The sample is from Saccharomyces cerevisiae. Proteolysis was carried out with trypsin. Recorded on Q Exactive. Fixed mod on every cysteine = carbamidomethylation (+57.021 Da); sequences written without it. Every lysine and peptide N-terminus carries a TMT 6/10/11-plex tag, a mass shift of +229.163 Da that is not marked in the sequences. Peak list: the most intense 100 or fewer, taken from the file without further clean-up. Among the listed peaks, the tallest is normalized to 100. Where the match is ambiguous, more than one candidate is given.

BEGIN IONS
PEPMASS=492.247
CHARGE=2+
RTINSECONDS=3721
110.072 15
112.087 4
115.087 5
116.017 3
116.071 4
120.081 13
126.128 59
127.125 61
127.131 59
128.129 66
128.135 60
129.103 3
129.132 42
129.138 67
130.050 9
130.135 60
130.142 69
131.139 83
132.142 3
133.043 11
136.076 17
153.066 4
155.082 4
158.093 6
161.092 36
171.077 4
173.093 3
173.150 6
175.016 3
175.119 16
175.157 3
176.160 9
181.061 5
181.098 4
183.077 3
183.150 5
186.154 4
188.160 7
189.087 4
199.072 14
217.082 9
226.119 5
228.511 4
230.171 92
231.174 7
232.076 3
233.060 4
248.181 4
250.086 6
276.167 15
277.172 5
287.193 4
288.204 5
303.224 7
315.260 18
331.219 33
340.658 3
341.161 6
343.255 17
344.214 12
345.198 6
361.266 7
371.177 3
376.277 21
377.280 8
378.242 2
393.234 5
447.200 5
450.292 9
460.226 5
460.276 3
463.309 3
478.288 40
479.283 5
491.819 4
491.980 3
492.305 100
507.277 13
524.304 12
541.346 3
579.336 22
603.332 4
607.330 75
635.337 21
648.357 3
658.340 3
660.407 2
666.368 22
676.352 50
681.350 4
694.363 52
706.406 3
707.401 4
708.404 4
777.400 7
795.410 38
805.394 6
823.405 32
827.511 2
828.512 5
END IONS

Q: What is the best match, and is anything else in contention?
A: TFESEAA (confidence 85%)

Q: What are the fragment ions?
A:
120.081  Imm-F
126.128  reporter
127.125  reporter
127.131  reporter
128.129  reporter
128.135  reporter
129.132  reporter
129.138  reporter
130.135  reporter
130.142  reporter
131.139  reporter
132.142  reporter M+1
161.092  y2
230.171  whole tag
231.174  whole tag M+1
303.224  a1
331.219  b1
450.292  a2
460.276  b2-H2O
478.288  b2
579.336  a3
607.330  b3
666.368  a4
676.352  b4-H2O
694.363  b4
795.410  a5
805.394  b5-H2O
823.405  b5